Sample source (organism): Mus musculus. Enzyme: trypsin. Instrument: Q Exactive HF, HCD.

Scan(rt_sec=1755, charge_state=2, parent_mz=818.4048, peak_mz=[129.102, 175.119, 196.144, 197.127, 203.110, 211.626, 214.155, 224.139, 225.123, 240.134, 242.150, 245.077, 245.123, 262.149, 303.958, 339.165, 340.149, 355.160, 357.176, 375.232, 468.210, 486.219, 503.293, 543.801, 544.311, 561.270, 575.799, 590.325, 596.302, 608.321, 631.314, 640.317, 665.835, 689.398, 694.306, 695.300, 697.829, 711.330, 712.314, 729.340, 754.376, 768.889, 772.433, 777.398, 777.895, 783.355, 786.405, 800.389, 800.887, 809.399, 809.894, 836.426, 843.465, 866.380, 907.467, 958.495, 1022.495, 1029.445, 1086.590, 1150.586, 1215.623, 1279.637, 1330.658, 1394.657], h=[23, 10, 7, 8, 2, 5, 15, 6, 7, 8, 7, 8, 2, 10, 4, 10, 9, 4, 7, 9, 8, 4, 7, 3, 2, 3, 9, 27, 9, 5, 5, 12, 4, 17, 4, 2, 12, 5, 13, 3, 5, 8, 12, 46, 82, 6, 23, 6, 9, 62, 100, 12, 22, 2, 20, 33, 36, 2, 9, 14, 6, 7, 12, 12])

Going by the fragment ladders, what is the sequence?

The neutral mass is 1634.795 Da for the 2+ precursor at m/z 818.4048.

y fragments, read from the C-terminus, starting with one water and one proton (19.018):
y1 175.119: +156.101 = R
y2 262.149: +87.030 = S
y3 375.232: +113.083 = L/I
y4 503.293: +128.061 = Q
y5 590.325: +87.032 = S
y6 689.398: +99.073 = V
y7 836.426: +147.028 = M(+15.99)
y8 907.467: +71.041 = A
y9 1022.495: +115.028 = D
y10 1150.586: +128.091 = K
y11 1279.637: +129.051 = E
y12 1394.657: +115.020 = D
Last y -> MH+ (whole peptide): 241.15 = a gap consistent with L/I + Q

b ladder (N-terminus first), start = proton (1.007):
b2 242.150: +241.143 = a gap consistent with L/I + Q
b3 357.176: +115.026 = D
b4 486.219: +129.043 = E
b6 729.340: +243.121 = a gap consistent with D + K, or R + S
b7 800.389: +71.049 = A

Partial sequence: [gap 241.143]DEKDAM(ox)VSQLSR. Each L may be isoleucine.

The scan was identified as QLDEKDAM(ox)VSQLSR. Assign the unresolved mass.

QL accounts for the 241.143 gap (calc. 241.143).
Total: 1634.793 Da calculated, 1634.795 Da from the precursor.

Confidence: confident
Assigned peaks: 809.894 -> precursor-NH3++, 809.399 -> precursor-H2O++, 1022.495 -> y9, 958.495 -> y9-CH4SO, 590.325 -> y5, 786.405 -> precursor-CH4SO++, 843.465 -> y8-CH4SO, 907.467 -> y8, 689.398 -> y6, 214.155 -> a2, 1150.586 -> y10, 712.314 -> b6-NH3, 1394.657 -> y12, 836.426 -> y7, 772.433 -> y7-CH4SO, 640.317 -> y11++, 697.829 -> y12++, 1330.658 -> y12-CH4SO, 175.119 -> y1, 339.165 -> b3-H2O, 262.149 -> y2, 1086.590 -> y10-CH4SO, 340.149 -> b3-NH3, 575.799 -> y10++, 596.302 -> b5-H2O, 375.232 -> y3, 245.077 -> internal-DE, 468.210 -> b4-H2O, 225.123 -> b2-NH3, 242.150 -> b2, 503.293 -> y4, 1279.637 -> y11, 357.176 -> b3, 800.389 -> b7, 783.355 -> b7-NH3, 224.139 -> b2-H2O, 608.321 -> y11-CH4SO++, 711.330 -> b6-H2O, 631.314 -> y11-H2O++, 754.376 -> y13++, 665.835 -> y12-CH4SO++, 486.219 -> b4, 729.340 -> b6, 543.801 -> y10-CH4SO++, 1029.445 -> b9-NH3, 245.123 -> y2-NH3